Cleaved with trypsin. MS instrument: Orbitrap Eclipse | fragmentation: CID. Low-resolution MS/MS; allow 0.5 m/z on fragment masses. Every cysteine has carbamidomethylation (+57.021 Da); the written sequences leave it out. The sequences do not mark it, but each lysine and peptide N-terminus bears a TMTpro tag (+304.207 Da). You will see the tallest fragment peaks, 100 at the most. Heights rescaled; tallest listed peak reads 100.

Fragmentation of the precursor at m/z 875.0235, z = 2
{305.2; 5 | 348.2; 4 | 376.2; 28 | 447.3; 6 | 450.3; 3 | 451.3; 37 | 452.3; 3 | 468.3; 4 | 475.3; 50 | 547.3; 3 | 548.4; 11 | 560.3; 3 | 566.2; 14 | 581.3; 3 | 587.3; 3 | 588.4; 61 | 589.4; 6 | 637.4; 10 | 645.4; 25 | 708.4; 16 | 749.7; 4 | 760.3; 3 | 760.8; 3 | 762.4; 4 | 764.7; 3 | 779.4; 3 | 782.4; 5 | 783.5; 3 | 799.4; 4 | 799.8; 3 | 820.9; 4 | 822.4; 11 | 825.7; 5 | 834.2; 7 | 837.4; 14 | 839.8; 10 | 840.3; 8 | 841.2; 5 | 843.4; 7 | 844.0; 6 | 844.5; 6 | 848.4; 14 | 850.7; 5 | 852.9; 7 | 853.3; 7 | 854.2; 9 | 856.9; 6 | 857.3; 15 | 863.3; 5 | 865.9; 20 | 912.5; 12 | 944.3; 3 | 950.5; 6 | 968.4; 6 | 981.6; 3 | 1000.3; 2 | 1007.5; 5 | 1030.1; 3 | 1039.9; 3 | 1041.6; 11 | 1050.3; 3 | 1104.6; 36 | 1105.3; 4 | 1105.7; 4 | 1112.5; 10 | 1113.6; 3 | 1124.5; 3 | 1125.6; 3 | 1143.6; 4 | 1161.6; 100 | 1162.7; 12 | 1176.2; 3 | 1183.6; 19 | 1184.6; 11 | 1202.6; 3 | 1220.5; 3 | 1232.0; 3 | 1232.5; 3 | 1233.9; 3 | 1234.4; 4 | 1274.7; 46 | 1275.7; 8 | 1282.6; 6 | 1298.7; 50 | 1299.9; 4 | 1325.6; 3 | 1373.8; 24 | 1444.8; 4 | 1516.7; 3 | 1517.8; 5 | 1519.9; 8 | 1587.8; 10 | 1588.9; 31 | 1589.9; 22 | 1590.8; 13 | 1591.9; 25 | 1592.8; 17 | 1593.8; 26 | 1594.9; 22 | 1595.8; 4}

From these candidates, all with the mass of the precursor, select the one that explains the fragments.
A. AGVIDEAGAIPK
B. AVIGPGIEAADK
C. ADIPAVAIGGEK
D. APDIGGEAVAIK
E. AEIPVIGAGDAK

The answer is AVIGPGIEAADK, option B. Count of matched b and y ions: 8 for A, 22 for B, 6 for C, 9 for D and 9 for E.

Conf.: high, 99%
Labelled peaks:
y1	451.3
y2	566.2
y3	637.4
y4	708.4
y5	837.4
y6	950.5
y7	1007.5
y8	1104.6
y9	1161.6
y9^2	581.3
y10	1274.7
y11	1373.8
b1	376.2
b2	475.3
b3	588.4
b4	645.4
b6	799.4
b7	912.5
b8	1041.6
b9	1112.5
b10	1183.6
b11	1298.7
y2-H2O	548.4
y9-H2O	1143.6
a1	348.2
a2	447.3
precursor-H2O^2	865.9
y1+i	452.3
b3+i	589.4
b9+i	1113.6
y9+i	1162.7
b10+i	1184.6
y10+i	1275.7
b11+i	1299.9